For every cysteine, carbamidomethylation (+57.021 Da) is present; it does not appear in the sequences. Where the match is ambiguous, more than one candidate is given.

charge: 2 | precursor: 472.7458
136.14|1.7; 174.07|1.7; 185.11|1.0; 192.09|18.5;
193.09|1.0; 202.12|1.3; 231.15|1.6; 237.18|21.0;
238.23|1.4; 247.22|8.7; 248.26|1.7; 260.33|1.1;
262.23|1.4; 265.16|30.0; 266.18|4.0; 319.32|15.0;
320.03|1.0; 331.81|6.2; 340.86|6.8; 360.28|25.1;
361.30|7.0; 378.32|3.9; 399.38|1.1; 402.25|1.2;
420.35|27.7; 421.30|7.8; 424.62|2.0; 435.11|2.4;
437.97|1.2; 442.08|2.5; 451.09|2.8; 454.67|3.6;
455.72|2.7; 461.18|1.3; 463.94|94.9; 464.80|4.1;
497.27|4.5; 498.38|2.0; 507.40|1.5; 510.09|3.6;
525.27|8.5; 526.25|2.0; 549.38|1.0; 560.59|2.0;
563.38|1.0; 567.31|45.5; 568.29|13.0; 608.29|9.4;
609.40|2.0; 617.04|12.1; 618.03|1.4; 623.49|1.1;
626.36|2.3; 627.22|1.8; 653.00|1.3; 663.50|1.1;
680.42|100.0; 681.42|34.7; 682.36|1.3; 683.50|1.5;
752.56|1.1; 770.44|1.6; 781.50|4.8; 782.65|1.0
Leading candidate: YTLFTGSR
Est. probability: 0.99
Modified residues: none | Chemical formula: C43H65N11O13 | Calculated monoisotopic mass: 943.4763 Da | Intensity explained: 82% | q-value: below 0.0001
Matched peaks:
136.14|1.7 "none"; 174.07|1.7 "none"; 185.11|1.0 "none"; 192.09|18.5 "none";
193.09|1.0 "none"; 202.12|1.3 "none"; 231.15|1.6 "none"; 237.18|21.0 "a2";
238.23|1.4 "none"; 247.22|8.7 "b2-18"; 248.26|1.7 "none"; 260.33|1.1 "none";
262.23|1.4 "none"; 265.16|30.0 "b2"; 266.18|4.0 "none"; 319.32|15.0 "y3";
320.03|1.0 "none"; 331.81|6.2 "none"; 340.86|6.8 "y6(2+)"; 360.28|25.1 "b3-18";
361.30|7.0 "b3-18 iso1"; 378.32|3.9 "b3"; 399.38|1.1 "none"; 402.25|1.2 "none";
420.35|27.7 "y4"; 421.30|7.8 "y4 iso1"; 424.62|2.0 "none"; 435.11|2.4 "none";
437.97|1.2 "none"; 442.08|2.5 "none"; 451.09|2.8 "none"; 454.67|3.6 "none";
455.72|2.7 "none"; 461.18|1.3 "none"; 463.94|94.9 "precursor-18(2+)"; 464.80|4.1 "none";
497.27|4.5 "a4"; 498.38|2.0 "none"; 507.40|1.5 "none"; 510.09|3.6 "none";
525.27|8.5 "b4"; 526.25|2.0 "b4 iso1"; 549.38|1.0 "none"; 560.59|2.0 "none";
563.38|1.0 "none"; 567.31|45.5 "y5"; 568.29|13.0 "y5 iso1"; 608.29|9.4 "b5-18";
609.40|2.0 "none"; 617.04|12.1 "none"; 618.03|1.4 "none"; 623.49|1.1 "none";
626.36|2.3 "b5"; 627.22|1.8 "none"; 653.00|1.3 "none"; 663.50|1.1 "none";
680.42|100.0 "y6"; 681.42|34.7 "y6 iso1"; 682.36|1.3 "none"; 683.50|1.5 "none";
752.56|1.1 "none"; 770.44|1.6 "none"; 781.50|4.8 "y7"; 782.65|1.0 "y7 iso1"

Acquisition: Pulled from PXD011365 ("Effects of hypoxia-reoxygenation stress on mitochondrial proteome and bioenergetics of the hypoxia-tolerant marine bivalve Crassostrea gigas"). The sample originates from Magallana gigas. Proteolytic enzyme: trypsin. The fragment scans are low resolution (about ±0.5 m/z).